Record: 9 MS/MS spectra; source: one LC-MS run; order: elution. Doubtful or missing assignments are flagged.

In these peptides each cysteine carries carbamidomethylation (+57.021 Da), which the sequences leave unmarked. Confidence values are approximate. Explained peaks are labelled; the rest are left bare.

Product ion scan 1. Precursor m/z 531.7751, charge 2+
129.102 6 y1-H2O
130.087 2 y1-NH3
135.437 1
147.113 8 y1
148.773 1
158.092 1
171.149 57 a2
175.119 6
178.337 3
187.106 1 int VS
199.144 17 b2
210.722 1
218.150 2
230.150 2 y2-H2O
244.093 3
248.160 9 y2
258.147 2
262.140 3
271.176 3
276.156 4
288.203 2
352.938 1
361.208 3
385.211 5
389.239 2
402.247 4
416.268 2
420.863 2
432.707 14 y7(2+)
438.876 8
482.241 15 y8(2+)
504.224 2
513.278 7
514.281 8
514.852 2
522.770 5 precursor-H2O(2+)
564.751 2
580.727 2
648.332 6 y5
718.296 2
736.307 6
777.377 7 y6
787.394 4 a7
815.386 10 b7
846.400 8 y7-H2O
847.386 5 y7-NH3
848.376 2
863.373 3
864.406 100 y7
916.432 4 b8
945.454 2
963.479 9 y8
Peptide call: VVSEDRETK - near certain
Mods: none
Formula: C43H75N13O18
Error: +0.3 ppm
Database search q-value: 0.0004
Protein's organism: Vibrio cholerae
Measured neutral mass: 1061.536 Da

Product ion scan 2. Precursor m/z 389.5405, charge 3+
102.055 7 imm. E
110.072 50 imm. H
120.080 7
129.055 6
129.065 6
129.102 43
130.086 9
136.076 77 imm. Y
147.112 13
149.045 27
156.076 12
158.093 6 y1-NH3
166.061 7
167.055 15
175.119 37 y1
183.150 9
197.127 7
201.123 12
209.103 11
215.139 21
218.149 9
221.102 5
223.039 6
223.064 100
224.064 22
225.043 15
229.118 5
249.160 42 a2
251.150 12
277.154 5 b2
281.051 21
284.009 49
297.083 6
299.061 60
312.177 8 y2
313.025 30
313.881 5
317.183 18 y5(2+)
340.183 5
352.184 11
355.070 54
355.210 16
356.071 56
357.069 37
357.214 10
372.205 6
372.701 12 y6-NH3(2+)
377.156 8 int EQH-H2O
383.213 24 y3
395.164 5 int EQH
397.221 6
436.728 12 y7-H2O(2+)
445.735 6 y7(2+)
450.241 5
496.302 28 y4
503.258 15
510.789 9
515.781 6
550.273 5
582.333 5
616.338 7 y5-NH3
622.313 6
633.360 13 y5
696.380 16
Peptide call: YIEQHLAHR - near certain
Mods: none
Formula: C52H79N17O14
Error: +0.4 ppm
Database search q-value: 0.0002
Protein's organism: Vibrio cholerae
Measured neutral mass: 1165.600 Da

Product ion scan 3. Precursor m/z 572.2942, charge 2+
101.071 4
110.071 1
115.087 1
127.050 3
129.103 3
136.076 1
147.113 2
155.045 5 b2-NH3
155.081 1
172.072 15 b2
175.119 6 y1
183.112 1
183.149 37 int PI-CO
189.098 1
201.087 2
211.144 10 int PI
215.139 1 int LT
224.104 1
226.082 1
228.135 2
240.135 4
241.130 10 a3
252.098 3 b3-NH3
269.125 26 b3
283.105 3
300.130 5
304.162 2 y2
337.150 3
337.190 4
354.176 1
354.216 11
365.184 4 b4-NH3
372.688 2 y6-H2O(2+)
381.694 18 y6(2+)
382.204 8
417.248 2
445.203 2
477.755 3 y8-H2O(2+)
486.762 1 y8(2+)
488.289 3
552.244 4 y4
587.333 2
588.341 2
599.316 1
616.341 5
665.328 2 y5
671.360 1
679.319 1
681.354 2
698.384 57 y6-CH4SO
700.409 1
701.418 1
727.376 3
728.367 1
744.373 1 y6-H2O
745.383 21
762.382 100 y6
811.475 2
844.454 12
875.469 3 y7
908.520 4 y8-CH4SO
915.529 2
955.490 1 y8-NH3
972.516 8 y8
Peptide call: GNPIPLTM(ox)ER - near certain
Mods: oxidation on M8
Formula: C48H82N14O16S
Error: -1.4 ppm
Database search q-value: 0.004
Protein's organism: Vibrio cholerae
Measured neutral mass: 1142.574 Da

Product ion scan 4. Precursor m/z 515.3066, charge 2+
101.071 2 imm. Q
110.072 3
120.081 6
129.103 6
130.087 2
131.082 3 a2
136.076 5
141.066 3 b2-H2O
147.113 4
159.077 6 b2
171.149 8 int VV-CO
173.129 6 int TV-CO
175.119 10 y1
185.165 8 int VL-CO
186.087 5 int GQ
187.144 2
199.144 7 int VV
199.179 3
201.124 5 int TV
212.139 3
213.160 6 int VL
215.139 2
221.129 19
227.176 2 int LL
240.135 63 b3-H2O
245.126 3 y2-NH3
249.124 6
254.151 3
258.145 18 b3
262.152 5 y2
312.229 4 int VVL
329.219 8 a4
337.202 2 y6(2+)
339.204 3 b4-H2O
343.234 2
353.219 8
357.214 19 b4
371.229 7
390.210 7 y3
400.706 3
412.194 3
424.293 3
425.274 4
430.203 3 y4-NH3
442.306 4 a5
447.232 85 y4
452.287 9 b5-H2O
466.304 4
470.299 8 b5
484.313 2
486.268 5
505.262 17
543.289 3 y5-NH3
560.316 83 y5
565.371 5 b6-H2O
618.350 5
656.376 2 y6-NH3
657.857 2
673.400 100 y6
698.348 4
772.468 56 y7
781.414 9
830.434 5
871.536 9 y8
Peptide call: GTVVLLGQSR - near certain
Mods: none
Formula: C44H80N14O14
Error: +0.8 ppm
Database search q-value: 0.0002
Protein's organism: Vibrio cholerae
Measured neutral mass: 1028.599 Da

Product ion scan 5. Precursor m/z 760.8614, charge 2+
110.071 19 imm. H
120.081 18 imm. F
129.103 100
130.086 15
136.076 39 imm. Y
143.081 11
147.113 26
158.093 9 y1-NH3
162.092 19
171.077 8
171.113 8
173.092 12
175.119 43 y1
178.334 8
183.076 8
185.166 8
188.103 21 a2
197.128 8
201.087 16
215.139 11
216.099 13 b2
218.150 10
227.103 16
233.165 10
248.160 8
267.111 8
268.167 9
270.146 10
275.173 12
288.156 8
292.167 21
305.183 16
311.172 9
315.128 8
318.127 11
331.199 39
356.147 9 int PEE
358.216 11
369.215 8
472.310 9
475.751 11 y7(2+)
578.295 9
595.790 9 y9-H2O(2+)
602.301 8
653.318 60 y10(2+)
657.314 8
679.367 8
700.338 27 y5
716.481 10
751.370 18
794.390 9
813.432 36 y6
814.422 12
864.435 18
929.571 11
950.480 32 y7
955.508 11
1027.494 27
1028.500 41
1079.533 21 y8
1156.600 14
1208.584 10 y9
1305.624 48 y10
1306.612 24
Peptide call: NTPEEHLNTFYR - near certain
Mods: none
Formula: C67H97N19O22
Error: +1.8 ppm
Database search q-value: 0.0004
Protein's organism: Vibrio cholerae
Measured neutral mass: 1519.708 Da

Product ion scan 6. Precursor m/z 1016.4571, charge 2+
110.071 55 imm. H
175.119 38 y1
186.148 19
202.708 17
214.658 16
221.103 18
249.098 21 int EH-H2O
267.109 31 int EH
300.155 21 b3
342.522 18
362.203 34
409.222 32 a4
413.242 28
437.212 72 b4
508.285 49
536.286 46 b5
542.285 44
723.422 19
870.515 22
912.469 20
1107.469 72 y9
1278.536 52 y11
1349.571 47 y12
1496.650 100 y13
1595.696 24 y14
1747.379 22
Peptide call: GIEHVFAGNPEMSEEETR - very likely
Mods: none
Formula: C85H130N24O32S
Error: -0.4 ppm
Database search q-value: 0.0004
Protein's organism: Vibrio cholerae
Measured neutral mass: 2030.900 Da

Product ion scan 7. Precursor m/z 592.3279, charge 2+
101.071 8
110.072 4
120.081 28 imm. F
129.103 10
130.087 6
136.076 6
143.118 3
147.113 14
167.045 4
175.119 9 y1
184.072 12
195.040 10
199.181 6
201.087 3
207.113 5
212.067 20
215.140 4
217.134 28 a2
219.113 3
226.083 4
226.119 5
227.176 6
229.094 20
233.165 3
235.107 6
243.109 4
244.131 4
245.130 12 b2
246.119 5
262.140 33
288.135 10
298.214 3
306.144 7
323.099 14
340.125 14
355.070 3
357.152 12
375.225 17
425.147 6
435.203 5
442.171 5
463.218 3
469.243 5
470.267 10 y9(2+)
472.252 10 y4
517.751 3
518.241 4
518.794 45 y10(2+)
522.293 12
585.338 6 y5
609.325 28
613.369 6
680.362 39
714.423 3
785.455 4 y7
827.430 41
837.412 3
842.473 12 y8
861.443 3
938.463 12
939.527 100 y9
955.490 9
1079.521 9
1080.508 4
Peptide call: FPPGSILPAER - near certain
Mods: none
Formula: C55H86N14O15
Error: +1.3 ppm
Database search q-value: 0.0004
Protein's organism: Vibrio cholerae
Measured neutral mass: 1182.641 Da

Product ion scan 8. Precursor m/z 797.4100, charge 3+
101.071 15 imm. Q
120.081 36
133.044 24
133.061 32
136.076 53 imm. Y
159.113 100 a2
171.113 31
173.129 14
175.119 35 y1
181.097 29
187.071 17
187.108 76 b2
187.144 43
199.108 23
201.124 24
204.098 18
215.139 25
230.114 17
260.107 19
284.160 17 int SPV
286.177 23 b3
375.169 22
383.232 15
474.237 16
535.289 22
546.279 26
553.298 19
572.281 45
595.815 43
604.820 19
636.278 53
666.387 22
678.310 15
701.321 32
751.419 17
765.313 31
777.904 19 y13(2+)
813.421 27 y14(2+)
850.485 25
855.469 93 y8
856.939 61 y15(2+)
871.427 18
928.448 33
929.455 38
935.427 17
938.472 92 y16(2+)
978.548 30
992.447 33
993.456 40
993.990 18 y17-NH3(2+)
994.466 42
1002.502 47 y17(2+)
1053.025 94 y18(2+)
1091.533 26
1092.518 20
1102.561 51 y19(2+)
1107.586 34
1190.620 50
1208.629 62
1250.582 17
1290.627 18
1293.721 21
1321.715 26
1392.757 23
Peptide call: SVVTQYSAWLERDPATQSPVR - very likely
Mods: none
Formula: C105H164N30O34
Error: +2.3 ppm
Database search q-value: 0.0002
Protein's organism: Vibrio cholerae
Measured neutral mass: 2389.208 Da
Probable co-eluting peptide: TLCVVQEGFPTYGGLEGGAM(ox)ER (3+), giving 215.14 b2; 375.17 b3; 474.24 b4; 636.28 y6; 935.43 y9; 992.45 y10

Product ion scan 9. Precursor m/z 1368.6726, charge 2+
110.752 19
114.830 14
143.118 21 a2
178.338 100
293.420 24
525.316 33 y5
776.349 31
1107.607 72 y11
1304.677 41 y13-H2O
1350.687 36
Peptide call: GIETLDYTAYTDANTPGTVIDGIAHK - toss-up
Measured neutral mass: 2735.331 Da

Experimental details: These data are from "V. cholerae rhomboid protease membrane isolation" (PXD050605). The sample comes from Vibrio cholerae O1 biovar El Tor str. N16961. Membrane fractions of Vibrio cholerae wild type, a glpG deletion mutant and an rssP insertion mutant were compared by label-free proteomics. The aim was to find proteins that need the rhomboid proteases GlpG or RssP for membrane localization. Cells lysed by French Press, membranes pelleted by ultracentrifugation, SDS-PAGE gel cut into 10 bands, in-gel trypsin digestion, nanoLC-MS/MS on Orbitrap Fusion Lumos, data-dependent acquisition. Enzyme: trypsin. Tandem mass spectra were obtained on Orbitrap Fusion Lumos.